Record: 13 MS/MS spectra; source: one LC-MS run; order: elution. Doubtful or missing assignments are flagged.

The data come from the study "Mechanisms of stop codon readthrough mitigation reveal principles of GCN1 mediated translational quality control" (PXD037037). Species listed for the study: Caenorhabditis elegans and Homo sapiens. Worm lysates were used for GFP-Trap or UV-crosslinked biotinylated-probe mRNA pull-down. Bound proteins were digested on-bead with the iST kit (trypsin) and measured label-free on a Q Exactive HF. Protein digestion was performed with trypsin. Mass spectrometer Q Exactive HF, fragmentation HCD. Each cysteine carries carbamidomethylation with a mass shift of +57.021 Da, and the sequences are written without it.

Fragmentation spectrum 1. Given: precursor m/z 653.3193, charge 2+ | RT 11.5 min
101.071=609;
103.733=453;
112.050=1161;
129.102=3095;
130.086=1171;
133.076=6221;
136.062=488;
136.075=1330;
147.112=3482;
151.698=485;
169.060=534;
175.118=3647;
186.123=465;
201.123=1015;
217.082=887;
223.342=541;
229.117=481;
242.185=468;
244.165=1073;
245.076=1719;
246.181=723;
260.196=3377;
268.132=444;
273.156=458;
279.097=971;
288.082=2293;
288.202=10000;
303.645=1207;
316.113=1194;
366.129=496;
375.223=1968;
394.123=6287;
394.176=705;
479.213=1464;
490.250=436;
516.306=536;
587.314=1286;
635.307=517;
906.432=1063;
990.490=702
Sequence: no peptide assigned

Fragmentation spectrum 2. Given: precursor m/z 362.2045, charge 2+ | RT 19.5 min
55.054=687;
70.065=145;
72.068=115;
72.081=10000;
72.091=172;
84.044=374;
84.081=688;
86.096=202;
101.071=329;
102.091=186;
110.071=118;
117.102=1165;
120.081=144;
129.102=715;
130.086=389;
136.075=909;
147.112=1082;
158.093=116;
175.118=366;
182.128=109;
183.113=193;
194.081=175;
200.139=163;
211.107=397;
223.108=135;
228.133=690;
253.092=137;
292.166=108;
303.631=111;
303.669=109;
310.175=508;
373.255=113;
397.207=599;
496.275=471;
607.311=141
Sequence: unidentified

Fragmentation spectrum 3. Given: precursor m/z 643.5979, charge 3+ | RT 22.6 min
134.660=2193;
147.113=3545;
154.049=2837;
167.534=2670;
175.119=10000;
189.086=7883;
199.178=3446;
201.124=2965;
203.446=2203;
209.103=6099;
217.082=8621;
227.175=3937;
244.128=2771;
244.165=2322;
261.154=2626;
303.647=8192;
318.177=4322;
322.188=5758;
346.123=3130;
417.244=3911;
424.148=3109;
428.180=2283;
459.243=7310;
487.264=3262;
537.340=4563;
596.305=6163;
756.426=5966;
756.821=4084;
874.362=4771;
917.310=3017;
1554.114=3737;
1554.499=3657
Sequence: no confident match

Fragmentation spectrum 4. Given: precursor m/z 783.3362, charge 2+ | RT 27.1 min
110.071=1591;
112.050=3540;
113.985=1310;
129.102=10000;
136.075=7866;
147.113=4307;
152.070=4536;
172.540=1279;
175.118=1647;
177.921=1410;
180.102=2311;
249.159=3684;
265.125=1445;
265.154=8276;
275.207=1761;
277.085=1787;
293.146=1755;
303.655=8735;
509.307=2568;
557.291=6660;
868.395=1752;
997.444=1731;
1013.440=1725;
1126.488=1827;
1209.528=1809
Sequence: no confident match

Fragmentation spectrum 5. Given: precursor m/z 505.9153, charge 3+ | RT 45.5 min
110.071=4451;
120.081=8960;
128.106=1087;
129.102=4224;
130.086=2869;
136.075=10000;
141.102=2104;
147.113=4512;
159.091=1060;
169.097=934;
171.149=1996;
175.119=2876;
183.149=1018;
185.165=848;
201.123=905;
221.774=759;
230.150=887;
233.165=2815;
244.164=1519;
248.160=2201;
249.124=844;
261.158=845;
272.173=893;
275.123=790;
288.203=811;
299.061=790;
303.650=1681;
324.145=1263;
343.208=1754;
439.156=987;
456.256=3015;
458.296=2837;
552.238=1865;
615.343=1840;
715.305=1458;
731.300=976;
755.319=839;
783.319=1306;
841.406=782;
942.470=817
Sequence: no reliable match

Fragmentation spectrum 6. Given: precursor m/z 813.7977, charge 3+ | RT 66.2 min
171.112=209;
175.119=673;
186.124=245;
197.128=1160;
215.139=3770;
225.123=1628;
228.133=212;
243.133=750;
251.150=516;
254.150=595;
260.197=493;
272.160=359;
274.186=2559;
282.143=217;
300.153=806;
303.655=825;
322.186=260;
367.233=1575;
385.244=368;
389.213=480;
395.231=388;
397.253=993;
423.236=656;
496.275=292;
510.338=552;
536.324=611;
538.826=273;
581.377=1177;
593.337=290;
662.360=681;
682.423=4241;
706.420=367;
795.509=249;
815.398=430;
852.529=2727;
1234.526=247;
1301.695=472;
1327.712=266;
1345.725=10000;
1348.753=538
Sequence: unknown

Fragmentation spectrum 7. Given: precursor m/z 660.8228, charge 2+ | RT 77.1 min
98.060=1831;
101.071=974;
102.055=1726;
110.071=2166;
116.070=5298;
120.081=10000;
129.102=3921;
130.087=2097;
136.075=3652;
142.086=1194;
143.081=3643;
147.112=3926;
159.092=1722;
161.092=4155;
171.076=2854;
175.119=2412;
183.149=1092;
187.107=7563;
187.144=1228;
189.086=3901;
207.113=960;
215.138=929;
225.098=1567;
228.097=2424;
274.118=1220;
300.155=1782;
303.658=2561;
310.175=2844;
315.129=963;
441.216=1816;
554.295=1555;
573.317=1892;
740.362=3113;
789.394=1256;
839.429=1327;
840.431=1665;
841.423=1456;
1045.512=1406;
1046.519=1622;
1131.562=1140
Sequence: no peptide assigned

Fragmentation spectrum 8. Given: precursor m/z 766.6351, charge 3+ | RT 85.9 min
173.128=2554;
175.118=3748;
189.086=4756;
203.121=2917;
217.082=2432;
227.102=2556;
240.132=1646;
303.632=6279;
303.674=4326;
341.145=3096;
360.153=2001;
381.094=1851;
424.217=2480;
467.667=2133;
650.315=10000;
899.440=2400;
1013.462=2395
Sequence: not identified

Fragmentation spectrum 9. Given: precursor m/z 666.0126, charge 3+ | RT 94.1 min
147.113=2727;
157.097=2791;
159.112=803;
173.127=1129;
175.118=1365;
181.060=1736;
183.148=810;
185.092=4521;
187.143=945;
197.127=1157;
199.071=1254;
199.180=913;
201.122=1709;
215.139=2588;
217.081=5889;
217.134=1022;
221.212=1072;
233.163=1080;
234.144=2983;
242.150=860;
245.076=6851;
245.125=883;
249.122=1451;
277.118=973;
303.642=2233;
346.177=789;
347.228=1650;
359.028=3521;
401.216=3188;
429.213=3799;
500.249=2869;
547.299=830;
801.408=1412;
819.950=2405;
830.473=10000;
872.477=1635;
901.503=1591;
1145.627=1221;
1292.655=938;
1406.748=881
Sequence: DEISVQHIREELAELSK
Probability: 85%
Next best: none found
Molecular formula: C85H142N24O31
Mass error: -5.7 ppm
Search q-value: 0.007
Species: Homo sapiens
Fragment assignments: 245.076 b2; 217.081 a2; 234.144 y2; 147.113 y1; 347.228 y3

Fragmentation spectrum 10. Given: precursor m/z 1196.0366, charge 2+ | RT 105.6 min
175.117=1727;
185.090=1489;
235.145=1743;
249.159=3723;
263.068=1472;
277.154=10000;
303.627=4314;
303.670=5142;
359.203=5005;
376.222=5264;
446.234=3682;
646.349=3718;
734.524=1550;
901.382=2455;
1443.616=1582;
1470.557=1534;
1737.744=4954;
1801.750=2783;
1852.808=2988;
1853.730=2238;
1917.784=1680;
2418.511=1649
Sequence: IYVVDPFSECCM[Oxidation]DISLSPSR
Probability: 90%
Next best: none found
Molecular formula: C102H159N25O35S3
Mass error: -0.3 ppm
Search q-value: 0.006
Species: Homo sapiens
Fragment assignments: 277.154 b2; 376.222 b3; 359.203 y3; 1737.744 y15-CH4SO; 249.159 a2; 646.349 y6; 446.234 y4; 1801.750 y15; 901.382 y15++; 175.117 y1; 185.090 internal SP; 263.068 internal M[Oxidation]D

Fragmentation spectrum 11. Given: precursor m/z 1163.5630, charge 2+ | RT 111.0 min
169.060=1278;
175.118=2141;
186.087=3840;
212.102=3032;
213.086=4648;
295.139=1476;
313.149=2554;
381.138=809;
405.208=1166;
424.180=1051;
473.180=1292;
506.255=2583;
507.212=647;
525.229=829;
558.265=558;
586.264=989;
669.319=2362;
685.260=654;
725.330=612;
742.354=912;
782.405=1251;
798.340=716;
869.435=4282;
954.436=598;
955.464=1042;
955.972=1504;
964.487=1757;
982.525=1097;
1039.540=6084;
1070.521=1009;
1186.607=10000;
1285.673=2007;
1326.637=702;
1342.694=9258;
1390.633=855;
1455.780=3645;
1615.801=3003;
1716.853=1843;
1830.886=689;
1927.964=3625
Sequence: unknown

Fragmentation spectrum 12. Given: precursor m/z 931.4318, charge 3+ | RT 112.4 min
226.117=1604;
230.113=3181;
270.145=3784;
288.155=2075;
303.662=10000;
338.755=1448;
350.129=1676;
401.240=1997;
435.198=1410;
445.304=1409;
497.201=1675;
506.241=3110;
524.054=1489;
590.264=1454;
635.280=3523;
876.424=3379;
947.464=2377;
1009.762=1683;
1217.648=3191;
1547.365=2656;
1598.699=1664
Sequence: unknown

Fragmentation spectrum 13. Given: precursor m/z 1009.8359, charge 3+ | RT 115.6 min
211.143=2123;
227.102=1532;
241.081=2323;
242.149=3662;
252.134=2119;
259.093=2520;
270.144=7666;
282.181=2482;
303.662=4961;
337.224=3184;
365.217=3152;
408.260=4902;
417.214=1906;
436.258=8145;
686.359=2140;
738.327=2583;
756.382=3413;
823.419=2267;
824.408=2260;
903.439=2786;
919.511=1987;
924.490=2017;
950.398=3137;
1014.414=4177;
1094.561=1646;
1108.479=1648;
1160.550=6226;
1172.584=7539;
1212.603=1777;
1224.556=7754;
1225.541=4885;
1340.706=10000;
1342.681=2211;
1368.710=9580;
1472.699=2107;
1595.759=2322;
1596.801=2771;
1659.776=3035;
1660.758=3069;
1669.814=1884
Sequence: unidentified